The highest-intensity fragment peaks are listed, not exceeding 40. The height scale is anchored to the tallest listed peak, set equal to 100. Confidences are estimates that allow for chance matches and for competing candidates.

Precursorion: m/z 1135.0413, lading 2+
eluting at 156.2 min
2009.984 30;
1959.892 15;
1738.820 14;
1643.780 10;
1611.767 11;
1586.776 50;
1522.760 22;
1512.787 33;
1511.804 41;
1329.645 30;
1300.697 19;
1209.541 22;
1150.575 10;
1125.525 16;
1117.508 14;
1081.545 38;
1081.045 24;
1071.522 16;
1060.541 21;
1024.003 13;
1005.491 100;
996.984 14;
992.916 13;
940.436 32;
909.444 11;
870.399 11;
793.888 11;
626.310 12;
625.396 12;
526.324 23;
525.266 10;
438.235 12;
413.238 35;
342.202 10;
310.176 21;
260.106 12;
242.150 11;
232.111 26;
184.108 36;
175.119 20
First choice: (cam)-AMPGMLVFRPGDANETSGAYK
Conf.: 0.25
Alternative assignments: AM(cam)PGMLVFRPGDANETSGAYK (0.10)
The site of the modification is ambiguous.
Measured neutral mass: 2268.068 Da
Fragment ions for the leading candidate:
2009.984 30 "y19";
1959.892 15 "b19";
1738.820 14 "?";
1643.780 10 "b15";
1611.767 11 "y15";
1586.776 50 "?";
1522.760 22 "?";
1512.787 33 "?";
1511.804 41 "?";
1329.645 30 "b12";
1300.697 19 "?";
1209.541 22 "y12";
1150.575 10 "?";
1125.525 16 "?";
1117.508 14 "?";
1081.545 38 "?";
1081.045 24 "?";
1071.522 16 "?";
1060.541 21 "b9";
1024.003 13 "?";
1005.491 100 "y19^2";
996.984 14 "y19-17^2";
992.916 13 "?";
940.436 32 "y9";
909.444 11 "?";
870.399 11 "?";
793.888 11 "?";
626.310 12 "y6";
625.396 12 "?";
526.324 23 "?";
525.266 10 "y5";
438.235 12 "y4";
413.238 35 "?";
342.202 10 "?";
310.176 21 "y2";
260.106 12 "b2";
242.150 11 "?";
232.111 26 "a2";
184.108 36 "?";
175.119 20 "?"

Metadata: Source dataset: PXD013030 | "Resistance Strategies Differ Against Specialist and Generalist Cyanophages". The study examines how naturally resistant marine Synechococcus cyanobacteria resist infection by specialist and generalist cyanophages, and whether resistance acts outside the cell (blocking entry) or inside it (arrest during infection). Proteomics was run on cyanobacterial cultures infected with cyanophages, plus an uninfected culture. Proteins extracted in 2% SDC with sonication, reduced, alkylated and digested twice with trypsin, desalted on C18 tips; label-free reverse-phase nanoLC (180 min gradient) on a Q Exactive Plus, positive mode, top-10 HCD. The sample: organism: Synechococcus; treatment: uninfected. Digestion was done with trypsin. Fragmentation | HCD.